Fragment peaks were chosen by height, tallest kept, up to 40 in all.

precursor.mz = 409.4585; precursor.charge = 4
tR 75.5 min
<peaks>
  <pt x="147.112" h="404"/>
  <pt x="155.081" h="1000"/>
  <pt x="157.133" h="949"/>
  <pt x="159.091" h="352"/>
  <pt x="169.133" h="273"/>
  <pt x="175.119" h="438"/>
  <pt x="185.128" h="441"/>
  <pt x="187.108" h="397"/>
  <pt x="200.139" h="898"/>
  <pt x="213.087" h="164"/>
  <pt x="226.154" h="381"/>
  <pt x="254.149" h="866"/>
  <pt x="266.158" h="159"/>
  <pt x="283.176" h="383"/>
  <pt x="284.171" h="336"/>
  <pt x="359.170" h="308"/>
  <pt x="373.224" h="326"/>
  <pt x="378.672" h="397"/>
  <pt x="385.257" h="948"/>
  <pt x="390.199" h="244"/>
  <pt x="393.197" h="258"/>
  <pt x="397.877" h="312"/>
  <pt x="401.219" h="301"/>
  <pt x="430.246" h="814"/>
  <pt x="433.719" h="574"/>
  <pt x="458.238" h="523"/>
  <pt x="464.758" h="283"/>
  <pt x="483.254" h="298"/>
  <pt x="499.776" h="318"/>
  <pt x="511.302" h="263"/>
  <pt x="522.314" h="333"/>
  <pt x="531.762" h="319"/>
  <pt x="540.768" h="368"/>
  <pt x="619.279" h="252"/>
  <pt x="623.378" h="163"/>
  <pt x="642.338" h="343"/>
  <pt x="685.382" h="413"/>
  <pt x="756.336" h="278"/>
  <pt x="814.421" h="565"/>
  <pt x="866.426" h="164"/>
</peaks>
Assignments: 147.112 -> y1 +K | 284.171 -> y2 +H | 511.302 -> y4 +NL | 642.338 -> y5 +M | 390.199 -> y6++ +H | 866.426 -> y7 +S | 433.719 -> y7++ | 483.254 -> y8++ +V | 540.768 -> y9++ +D | 393.197 -> y10+++ +P | 155.081 -> b2 +PG | 254.149 -> b3 +V | 401.219 -> b4 +F | 458.238 -> b5 +G | 266.158 -> y2-H2O | 531.762 -> y9-H2O++ | 226.154 -> a3 | 373.224 -> a4 | 430.246 -> a5
Candidates:
1. PGVFGPDVSHMNLHK 99%
Modifications: none | Molecular formula: C73H111N21O20S | Calculated monoisotopic mass: 1633.8035 Da | Error: +0.9 ppm | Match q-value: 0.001 | Protein: Glycine dehydrogenase (decarboxylating) (gcvP, Q6MPZ6) | Species: Bdellovibrio bacteriovorus | Observed mass: 1633.805 Da | Residues whose order the peaks leave open: P1-G2, N12-L13

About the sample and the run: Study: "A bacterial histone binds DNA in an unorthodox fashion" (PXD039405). Experimental condition: organism: Bdellovibrio bacteriovorus; material: cells; extract: whole cell extract; method: Q Exactive, HCD, 120 min gradient. The protein sample was treated with trypsin for digestion. MS/MS fragmentation: HCD.